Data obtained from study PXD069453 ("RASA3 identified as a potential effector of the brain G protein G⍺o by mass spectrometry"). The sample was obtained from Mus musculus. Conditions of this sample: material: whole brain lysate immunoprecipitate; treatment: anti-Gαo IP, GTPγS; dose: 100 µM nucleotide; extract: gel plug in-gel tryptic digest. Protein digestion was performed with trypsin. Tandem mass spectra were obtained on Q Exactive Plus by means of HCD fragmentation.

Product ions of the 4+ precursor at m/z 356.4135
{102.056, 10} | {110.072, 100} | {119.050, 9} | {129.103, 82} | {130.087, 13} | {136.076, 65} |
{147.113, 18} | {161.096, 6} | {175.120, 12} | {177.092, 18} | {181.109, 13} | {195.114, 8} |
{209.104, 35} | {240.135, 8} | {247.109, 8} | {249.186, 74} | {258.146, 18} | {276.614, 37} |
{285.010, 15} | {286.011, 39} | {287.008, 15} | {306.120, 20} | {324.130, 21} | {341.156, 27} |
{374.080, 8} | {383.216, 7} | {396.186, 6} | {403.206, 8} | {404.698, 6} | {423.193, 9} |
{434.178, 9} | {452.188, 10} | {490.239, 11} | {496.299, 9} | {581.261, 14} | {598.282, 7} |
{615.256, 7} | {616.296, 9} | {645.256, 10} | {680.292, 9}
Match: HADQYKEQM(ox)EK
Probability: 99%
Modified residues: oxidation on M9
Elemental formula: C59H91N17O22S
Calculated monoisotopic mass: 1421.6245 Da
Error: +0.3 ppm
Share of listed intensity explained: 57%
Bond coverage: 7 of 10
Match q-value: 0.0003
Observed mass: 1421.625 Da
Fragment matches:
102.06: E immonium
110.07: H immonium
129.10: y1-H2O
130.09: y1-NH3
136.08: Y immonium
147.11: y1
181.11: a2
209.10: b2
258.15: y2-H2O
306.12: b3-H2O
324.13: b3
396.19: y6-NH3 2+
404.70: y6 2+
423.19: y3
434.18: b4-H2O
452.19: b4
615.26: b5
616.30: y5-CH4SO
680.29: y5